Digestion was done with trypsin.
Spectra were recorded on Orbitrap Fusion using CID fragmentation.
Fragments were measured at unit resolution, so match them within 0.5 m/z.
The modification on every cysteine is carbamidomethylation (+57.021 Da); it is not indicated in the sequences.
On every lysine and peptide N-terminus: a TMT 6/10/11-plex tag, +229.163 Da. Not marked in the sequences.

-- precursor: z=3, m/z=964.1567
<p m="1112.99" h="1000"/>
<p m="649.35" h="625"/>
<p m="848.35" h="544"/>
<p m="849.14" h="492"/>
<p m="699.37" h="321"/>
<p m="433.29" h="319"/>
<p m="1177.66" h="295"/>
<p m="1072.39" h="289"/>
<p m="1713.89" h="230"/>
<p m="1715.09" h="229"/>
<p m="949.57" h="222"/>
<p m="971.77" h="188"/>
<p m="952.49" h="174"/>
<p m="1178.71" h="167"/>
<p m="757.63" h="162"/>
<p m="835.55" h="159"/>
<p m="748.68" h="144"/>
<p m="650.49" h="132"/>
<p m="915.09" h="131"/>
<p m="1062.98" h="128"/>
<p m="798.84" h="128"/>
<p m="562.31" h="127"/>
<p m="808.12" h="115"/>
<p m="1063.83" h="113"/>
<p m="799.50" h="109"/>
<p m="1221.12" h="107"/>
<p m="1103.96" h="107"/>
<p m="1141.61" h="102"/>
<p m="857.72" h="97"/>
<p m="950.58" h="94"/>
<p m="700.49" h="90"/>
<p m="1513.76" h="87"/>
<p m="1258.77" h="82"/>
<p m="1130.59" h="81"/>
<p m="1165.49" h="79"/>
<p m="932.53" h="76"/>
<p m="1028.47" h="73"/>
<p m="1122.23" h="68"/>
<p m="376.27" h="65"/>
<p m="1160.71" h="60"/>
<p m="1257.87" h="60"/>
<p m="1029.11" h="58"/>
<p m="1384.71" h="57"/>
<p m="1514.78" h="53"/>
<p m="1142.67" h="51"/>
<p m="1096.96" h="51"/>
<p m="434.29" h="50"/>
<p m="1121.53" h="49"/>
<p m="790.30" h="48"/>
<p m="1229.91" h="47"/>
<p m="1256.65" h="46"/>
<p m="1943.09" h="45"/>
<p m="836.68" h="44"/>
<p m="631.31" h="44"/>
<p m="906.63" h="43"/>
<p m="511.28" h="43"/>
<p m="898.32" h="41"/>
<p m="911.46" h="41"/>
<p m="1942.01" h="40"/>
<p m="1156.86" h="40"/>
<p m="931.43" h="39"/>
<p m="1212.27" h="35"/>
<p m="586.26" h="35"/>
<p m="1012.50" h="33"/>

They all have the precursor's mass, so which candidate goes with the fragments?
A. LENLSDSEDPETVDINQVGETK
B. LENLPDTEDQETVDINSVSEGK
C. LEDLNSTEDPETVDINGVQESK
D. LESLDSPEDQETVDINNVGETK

Option B, LENLPDTEDQETVDINSVSEGK. Ion types: b and y; matched: 4 for A, 20 for B, 3 for C and 3 for D.

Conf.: 99%
Annotated peaks:
* 376.27 = y1+
* 433.29 = y2+
* 562.31 = y3+
* 649.35 = y4+
* 835.55 = y6+
* 949.57 = y7+
* 1177.66 = y9+
* 1096.96 = y18++
* 586.26 = b3+
* 699.37 = b4+
* 911.46 = b6+
* 1012.50 = b7+
* 1141.61 = b8+
* 1256.65 = b9+
* 1384.71 = b10+
* 1513.76 = b11+
* 757.63 = b11++
* 808.12 = b12++
* 1713.89 = b13+
* 857.72 = b13++
* 915.09 = b14++
* 1942.01 = b15+
* 971.77 = b15++
* 1028.47 = b16++
* 1072.39 = b17++
* 1121.53 = b18++
* 1229.91 = b20++
* 631.31 = y4-H2O+
* 932.53 = y7-NH3+
* 1160.71 = y9-NH3+
* 798.84 = b12-H2O++
* 848.35 = b13-H2O++
* 1112.99 = b18-H2O++
* 748.68 = b11-H2O++ or y5+
* 1062.98 = b17-H2O++ or y8+
* 434.29 = y2+ 13C
* 650.49 = y4+ 13C
* 700.49 = b4+ 13C
* 836.68 = y6+ 13C
* 950.58 = y7+ 13C
* 1142.67 = b8+ 13C
* 1178.71 = y9+ 13C
* 1514.78 = b11+ 13C
* 1715.09 = b13+ 13C
* 1943.09 = b15+ 13C